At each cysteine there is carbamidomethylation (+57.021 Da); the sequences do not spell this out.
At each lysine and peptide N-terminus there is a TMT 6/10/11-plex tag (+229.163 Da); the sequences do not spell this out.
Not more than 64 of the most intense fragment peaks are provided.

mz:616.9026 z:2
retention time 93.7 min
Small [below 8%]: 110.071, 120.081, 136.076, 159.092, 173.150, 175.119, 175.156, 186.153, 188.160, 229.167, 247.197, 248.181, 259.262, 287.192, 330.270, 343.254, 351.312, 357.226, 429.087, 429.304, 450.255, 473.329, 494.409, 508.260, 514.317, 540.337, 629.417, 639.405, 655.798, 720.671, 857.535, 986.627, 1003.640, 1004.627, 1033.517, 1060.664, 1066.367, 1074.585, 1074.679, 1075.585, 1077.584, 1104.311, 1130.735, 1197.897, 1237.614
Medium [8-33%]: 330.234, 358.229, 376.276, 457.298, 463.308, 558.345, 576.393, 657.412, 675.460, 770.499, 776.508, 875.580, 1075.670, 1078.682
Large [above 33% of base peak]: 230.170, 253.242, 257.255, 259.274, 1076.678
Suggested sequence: QVTVLSK
Assignment confidence: firm
Modifications: only the fixed ones
Theoretical neutral mass: 1231.7906 Da
Intensity explained: 38%
Cleavages seen: 6 of 6
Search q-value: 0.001
Taxon: Mytilus galloprovincialis
Matched peaks: y1 = 376.28; y2 = 463.31; y3 = 576.39; y4 = 675.46; y5 = 776.51; y6 = 875.58; b1 = 358.23; b2 = 457.30; b3 = 558.35; b4 = 657.41; b5 = 770.50; b6 = 857.54; b3-H2O = 540.34; b4-H2O = 639.41; a1 = 330.23; a2 = 429.30; a4 = 629.42; whole tag = 230.17

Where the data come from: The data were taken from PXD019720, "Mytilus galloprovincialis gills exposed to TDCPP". Material from Mytilus galloprovincialis was analysed. Recorded for this sample: run type: fraction series; material: gills; mixed conditions: control, solvent control (acetone) and TDCPP 10 µg/L at 7 and 28 days; extract: high pH reversed-phase peptide fraction; fraction: fraction 6. Proteolytic enzyme: trypsin. Instrument | LTQ Orbitrap Elite.